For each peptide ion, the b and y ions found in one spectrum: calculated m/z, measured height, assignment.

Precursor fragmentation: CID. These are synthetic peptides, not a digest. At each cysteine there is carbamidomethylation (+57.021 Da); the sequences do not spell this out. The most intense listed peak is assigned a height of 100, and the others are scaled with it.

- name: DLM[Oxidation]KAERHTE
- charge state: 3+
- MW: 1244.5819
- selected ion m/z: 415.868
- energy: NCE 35
Mz 148.060 Int 18 "y(1)"
Mz 229.118 Int 11 "b(2)"
Mz 249.108 Int 22 "y(2)"
Mz 271.638 Int 10 "y(4) 2+"
Mz 288.147 Int 1 "b(5) 2+"
Mz 336.159 Int 3 "y(5) 2+"
Mz 371.678 Int 58 "y(6) 2+"
Mz 376.154 Int 6 "b(3)"
Mz 430.718 Int 2 "b(7) 2+"
Mz 435.725 Int 24 "y(7) 2+"
Mz 499.248 Int 49 "b(8) 2+"
Mz 504.249 Int 5 "b(4)"
Mz 509.243 Int 100 "y(8) 2+"
Mz 542.268 Int 10 "y(4)"
Mz 549.772 Int 43 "b(9) 2+"
Mz 565.785 Int 35 "y(9) 2+"
Mz 575.286 Int 2 "b(5)"
Mz 671.311 Int 2 "y(5)"
Mz 704.328 Int 3 "b(6)"
Mz 742.348 Int 4 "y(6)"
Mz 860.429 Int 1 "b(7)"
Mz 870.443 Int 1 "y(7)"
END

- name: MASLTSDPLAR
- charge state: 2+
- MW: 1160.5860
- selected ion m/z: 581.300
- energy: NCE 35
Mz 175.119 Int 6 "y(1)"
Mz 203.085 Int 8 "b(2)"
Mz 246.156 Int 3 "y(2)"
Mz 286.164 Int 1 "y(5) 2+"
Mz 290.117 Int 11 "b(3)"
Mz 359.240 Int 1 "y(3)"
Mz 380.203 Int 1 "y(7) 2+"
Mz 403.201 Int 10 "b(4)"
Mz 436.745 Int 2 "y(8) 2+"
Mz 456.293 Int 40 "y(4)"
Mz 480.261 Int 6 "y(9) 2+"
Mz 504.249 Int 17 "b(5)"
Mz 515.780 Int 5 "y(10) 2+"
Mz 571.320 Int 30 "y(5)"
Mz 591.281 Int 3 "b(6)"
Mz 658.352 Int 69 "y(6)"
Mz 706.308 Int 18 "b(7)"
Mz 759.400 Int 100 "y(7)"
Mz 803.360 Int 1 "b(8)"
Mz 872.484 Int 14 "y(8)"
Mz 916.444 Int 2 "b(9)"
Mz 959.516 Int 36 "y(9)"
Mz 987.482 Int 6 "b(10)"
Mz 1030.553 Int 4 "y(10)"
END

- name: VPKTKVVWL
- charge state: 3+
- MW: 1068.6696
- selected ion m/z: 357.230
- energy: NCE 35
Mz 132.102 Int 16 "y(1)"
Mz 163.115 Int 1 "b(3) 2+"
Mz 197.128 Int 2 "b(2)"
Mz 213.639 Int 1 "b(4) 2+"
Mz 277.687 Int 1 "b(5) 2+"
Mz 318.181 Int 8 "y(2)"
Mz 325.223 Int 1 "b(3)"
Mz 327.221 Int 8 "b(6) 2+"
Mz 373.234 Int 1 "y(6) 2+"
Mz 376.755 Int 10 "b(7) 2+"
Mz 417.250 Int 1 "y(3)"
Mz 426.271 Int 1 "b(4)"
Mz 437.281 Int 1 "y(7) 2+"
Mz 469.795 Int 100 "b(8) 2+"
Mz 485.808 Int 46 "y(8) 2+"
Mz 516.318 Int 1 "y(4)"
Mz 554.366 Int 1 "b(5)"
Mz 644.413 Int 1 "y(5)"
Mz 653.434 Int 2 "b(6)"
Mz 745.461 Int 1 "y(6)"
Mz 752.503 Int 1 "b(7)"
Mz 873.556 Int 1 "y(7)"
END

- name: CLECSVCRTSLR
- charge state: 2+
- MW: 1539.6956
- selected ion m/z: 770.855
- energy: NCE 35
Mz 274.122 Int 6 "b(2)"
Mz 288.203 Int 2 "y(2)"
Mz 375.235 Int 7 "y(3)"
Mz 396.711 Int 2 "y(6) 2+"
Mz 403.165 Int 21 "b(3)"
Mz 446.245 Int 4 "y(7) 2+"
Mz 476.283 Int 20 "y(4)"
Mz 489.761 Int 5 "y(8) 2+"
Mz 563.195 Int 6 "b(4)"
Mz 569.776 Int 100 "y(9) 2+"
Mz 583.741 Int 6 "b(9) 2+"
Mz 627.257 Int 2 "b(10) 2+"
Mz 632.384 Int 8 "y(5)"
Mz 634.298 Int 11 "y(10) 2+"
Mz 650.227 Int 5 "b(5)"
Mz 683.799 Int 11 "b(11) 2+"
Mz 690.840 Int 8 "y(11) 2+"
Mz 749.296 Int 51 "b(6)"
Mz 792.414 Int 3 "y(6)"
Mz 891.483 Int 1 "y(7)"
Mz 909.326 Int 1 "b(7)"
Mz 978.515 Int 3 "y(8)"
Mz 1065.427 Int 10 "b(8)"
Mz 1138.546 Int 2 "y(9)"
Mz 1166.475 Int 6 "b(9)"
Mz 1253.507 Int 10 "b(10)"
Mz 1267.588 Int 3 "y(10)"
Mz 1366.591 Int 32 "b(11)"
END

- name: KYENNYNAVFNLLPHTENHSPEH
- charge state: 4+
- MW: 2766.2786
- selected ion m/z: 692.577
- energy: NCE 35
Mz 211.108 Int 1 "b(3) 2+"
Mz 235.106 Int 1 "y(4) 2+"
Mz 268.129 Int 1 "b(4) 2+"
Mz 283.788 Int 1 "y(7) 3+"
Mz 285.119 Int 1 "y(2)"
Mz 292.166 Int 1 "b(2)"
Mz 303.635 Int 1 "y(5) 2+"
Mz 325.151 Int 1 "b(5) 2+"
Mz 360.657 Int 1 "y(6) 2+"
Mz 363.157 Int 1 "y(9) 3+"
Mz 382.172 Int 2 "y(3)"
Mz 395.508 Int 1 "y(10) 3+"
Mz 406.682 Int 1 "b(6) 2+"
Mz 421.208 Int 1 "b(3)"
Mz 425.178 Int 1 "y(7) 2+"
Mz 433.202 Int 1 "y(11) 3+"
Mz 463.704 Int 3 "b(7) 2+"
Mz 469.204 Int 1 "y(4)"
Mz 475.702 Int 1 "y(8) 2+"
Mz 499.222 Int 18 "b(8) 2+"
Mz 508.911 Int 2 "y(13) 3+"
Mz 535.251 Int 4 "b(4)"
Mz 544.231 Int 2 "y(9) 2+"
Mz 548.757 Int 4 "b(9) 2+"
Mz 557.934 Int 17 "y(14) 3+"
Mz 592.758 Int 21 "y(10) 2+"
Mz 606.263 Int 1 "y(5)"
Mz 606.637 Int 1 "b(15) 3+"
Mz 614.636 Int 2 "y(16) 3+"
Mz 622.291 Int 2 "b(10) 2+"
Mz 640.320 Int 2 "b(16) 3+"
Mz 649.294 Int 26 "b(5)"
Mz 649.300 Int 26 "y(11) 2+"
Mz 652.650 Int 2 "y(17) 3+"
Mz 679.312 Int 1 "b(11) 2+"
Mz 705.842 Int 12 "y(12) 2+"
Mz 707.005 Int 2 "y(18) 3+"
Mz 720.306 Int 1 "y(6)"
Mz 721.348 Int 1 "b(18) 3+"
Mz 735.854 Int 11 "b(12) 2+"
Mz 762.863 Int 35 "y(13) 2+"
Mz 767.035 Int 1 "b(19) 3+"
Mz 783.033 Int 1 "y(20) 3+"
Mz 792.396 Int 3 "b(13) 2+"
Mz 796.045 Int 2 "b(20) 3+"
Mz 812.357 Int 3 "b(6)"
Mz 828.396 Int 10 "b(21) 3+"
Mz 836.397 Int 100 "y(14) 2+"
Mz 849.349 Int 1 "y(7)"
Mz 871.410 Int 3 "b(22) 3+"
Mz 880.402 Int 6 "y(22) 3+"
Mz 885.932 Int 16 "y(15) 2+"
Mz 909.452 Int 1 "b(15) 2+"
Mz 921.450 Int 8 "y(16) 2+"
Mz 926.400 Int 4 "b(7)"
Mz 950.396 Int 1 "y(8)"
Mz 978.472 Int 6 "y(17) 2+"
Mz 997.437 Int 19 "b(8)"
Mz 1024.497 Int 1 "b(17) 2+"
Mz 1060.003 Int 1 "y(18) 2+"
Mz 1081.519 Int 1 "b(18) 2+"
Mz 1087.455 Int 1 "y(9)"
Mz 1096.506 Int 10 "b(9)"
Mz 1150.048 Int 1 "b(19) 2+"
Mz 1184.508 Int 3 "y(10)"
Mz 1193.564 Int 1 "b(20) 2+"
Mz 1238.568 Int 1 "y(21) 2+"
Mz 1243.574 Int 1 "b(10)"
Mz 1297.592 Int 1 "y(11)"
Mz 1306.612 Int 1 "b(22) 2+"
Mz 1357.617 Int 1 "b(11)"
Mz 1410.676 Int 1 "y(12)"
Mz 1470.701 Int 1 "b(12)"
Mz 1583.785 Int 1 "b(13)"
Mz 1671.787 Int 1 "y(14)"
END

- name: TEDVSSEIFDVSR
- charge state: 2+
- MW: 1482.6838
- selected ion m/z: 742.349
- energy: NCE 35
Mz 231.098 Int 6 "b(2)"
Mz 262.151 Int 9 "y(2)"
Mz 346.124 Int 29 "b(3)"
Mz 361.219 Int 9 "y(3)"
Mz 433.224 Int 3 "y(7) 2+"
Mz 445.193 Int 17 "b(4)"
Mz 476.246 Int 23 "y(4)"
Mz 520.256 Int 2 "y(9) 2+"
Mz 532.225 Int 15 "b(5)"
Mz 569.791 Int 3 "y(10) 2+"
Mz 619.257 Int 14 "b(6)"
Mz 623.315 Int 49 "y(5)"
Mz 627.304 Int 16 "y(11) 2+"
Mz 691.825 Int 3 "y(12) 2+"
Mz 736.399 Int 26 "y(6)"
Mz 748.300 Int 1 "b(7)"
Mz 861.384 Int 24 "b(8)"
Mz 865.441 Int 38 "y(7)"
Mz 952.473 Int 74 "y(8)"
Mz 1008.452 Int 11 "b(9)"
Mz 1039.505 Int 100 "y(9)"
Mz 1123.479 Int 7 "b(10)"
Mz 1138.574 Int 21 "y(10)"
Mz 1222.547 Int 11 "b(11)"
Mz 1253.601 Int 33 "y(11)"
Mz 1309.579 Int 4 "b(12)"
Mz 1382.643 Int 1 "y(12)"
END

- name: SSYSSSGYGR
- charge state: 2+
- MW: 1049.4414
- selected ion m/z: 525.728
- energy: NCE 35
Mz 175.071 Int 11 "b(2)"
Mz 175.119 Int 11 "y(1)"
Mz 232.140 Int 12 "y(2)"
Mz 270.132 Int 1 "y(5) 2+"
Mz 313.648 Int 1 "y(6) 2+"
Mz 338.135 Int 11 "b(3)"
Mz 357.164 Int 1 "y(7) 2+"
Mz 395.204 Int 12 "y(3)"
Mz 425.167 Int 24 "b(4)"
Mz 438.696 Int 100 "y(8) 2+"
Mz 452.225 Int 40 "y(4)"
Mz 482.212 Int 5 "y(9) 2+"
Mz 512.199 Int 8 "b(5)"
Mz 539.257 Int 49 "y(5)"
Mz 599.231 Int 8 "b(6)"
Mz 626.289 Int 57 "y(6)"
Mz 656.252 Int 3 "b(7)"
Mz 713.321 Int 80 "y(7)"
Mz 819.316 Int 6 "b(8)"
Mz 876.337 Int 37 "b(9)"
Mz 876.385 Int 37 "y(8)"
Mz 963.417 Int 1 "y(9)"
END

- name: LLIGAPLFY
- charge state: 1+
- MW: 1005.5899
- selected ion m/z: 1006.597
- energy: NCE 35
Mz 329.150 Int 10 "y(2)"
Mz 340.259 Int 1 "b(3)"
Mz 397.281 Int 1 "b(4)"
Mz 442.234 Int 2 "y(3)"
Mz 468.318 Int 6 "b(5)"
Mz 539.286 Int 100 "y(4)"
Mz 565.371 Int 10 "b(6)"
Mz 610.324 Int 8 "y(5)"
Mz 667.345 Int 13 "y(6)"
Mz 678.455 Int 13 "b(7)"
Mz 780.429 Int 24 "y(7)"
Mz 825.523 Int 93 "b(8)"
Mz 893.513 Int 4 "y(8)"
END

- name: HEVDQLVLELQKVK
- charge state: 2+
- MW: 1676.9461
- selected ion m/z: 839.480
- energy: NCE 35
Mz 246.181 Int 1 "y(2)"
Mz 267.109 Int 16 "b(2)"
Mz 366.177 Int 8 "b(3)"
Mz 374.276 Int 7 "y(3)"
Mz 411.211 Int 2 "b(7) 2+"
Mz 429.276 Int 1 "y(7) 2+"
Mz 467.753 Int 4 "b(8) 2+"
Mz 481.204 Int 33 "b(4)"
Mz 502.335 Int 12 "y(4)"
Mz 535.353 Int 12 "y(9) 2+"
Mz 588.817 Int 3 "b(10) 2+"
Mz 599.382 Int 3 "y(10) 2+"
Mz 609.263 Int 12 "b(5)"
Mz 615.419 Int 31 "y(5)"
Mz 652.846 Int 3 "b(11) 2+"
Mz 656.895 Int 4 "y(11) 2+"
Mz 706.430 Int 12 "y(12) 2+"
Mz 716.893 Int 10 "b(12) 2+"
Mz 722.347 Int 35 "b(6)"
Mz 744.461 Int 28 "y(6)"
Mz 766.428 Int 100 "b(13) 2+"
Mz 770.951 Int 36 "y(13) 2+"
Mz 821.415 Int 86 "b(7)"
Mz 857.545 Int 44 "y(7)"
Mz 934.499 Int 30 "b(8)"
Mz 956.614 Int 39 "y(8)"
Mz 1063.542 Int 41 "b(9)"
Mz 1069.698 Int 20 "y(9)"
Mz 1176.626 Int 25 "b(10)"
Mz 1197.757 Int 38 "y(10)"
Mz 1304.684 Int 31 "b(11)"
Mz 1312.783 Int 22 "y(11)"
Mz 1411.852 Int 48 "y(12)"
Mz 1432.779 Int 7 "b(12)"
Mz 1531.848 Int 2 "b(13)"
Mz 1540.895 Int 7 "y(13)"
END